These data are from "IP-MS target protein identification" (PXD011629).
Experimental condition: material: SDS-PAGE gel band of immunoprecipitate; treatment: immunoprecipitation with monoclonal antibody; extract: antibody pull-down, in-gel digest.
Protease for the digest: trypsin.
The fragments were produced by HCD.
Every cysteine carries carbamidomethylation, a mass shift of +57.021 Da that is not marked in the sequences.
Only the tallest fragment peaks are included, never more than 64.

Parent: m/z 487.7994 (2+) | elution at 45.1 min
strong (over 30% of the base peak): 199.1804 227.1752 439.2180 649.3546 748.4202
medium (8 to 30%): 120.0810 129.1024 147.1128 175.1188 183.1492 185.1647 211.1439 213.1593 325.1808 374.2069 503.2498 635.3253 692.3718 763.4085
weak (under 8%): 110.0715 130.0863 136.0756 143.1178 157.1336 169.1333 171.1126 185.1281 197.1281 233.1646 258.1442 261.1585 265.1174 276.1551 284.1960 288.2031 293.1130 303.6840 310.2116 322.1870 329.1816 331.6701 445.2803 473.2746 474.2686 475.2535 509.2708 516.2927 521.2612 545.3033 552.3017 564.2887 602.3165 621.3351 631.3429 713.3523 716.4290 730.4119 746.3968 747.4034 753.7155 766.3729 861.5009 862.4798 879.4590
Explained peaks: 147.11 (y1 +K), 276.16 (y2 +E), 439.22 (y3 +Y), 552.30 (y4 +I), 649.35 (y5 +P), 325.18 (y5++), 748.42 (y6 +V), 861.50 (y7 +I), 227.18 (b2 +LI), 129.10 (y1-H2O), 130.09 (y1-NH3), 258.14 (y2-H2O), 631.34 (y5-H2O), 730.41 (y6-H2O), 199.18 (a2), 169.13 (internal VP-CO), 183.15 (internal PI-CO), 185.16 (internal IV-CO), 197.13 (internal VP), 211.14 (internal PI), 213.16 (internal IV), 265.12 (internal YE-CO), 293.11 (internal YE), 310.21 (internal IVP), 374.21 (internal PIY), 473.27 (internal VPIY), 503.25 (internal PIYE), 136.08 (Imm-Y)
Best candidate: LIVPIYEK [firm]
Modifications: none
Elemental formula: C48H79N9O12
Monoisotopic mass: 973.5848 Da
Organism: Homo sapiens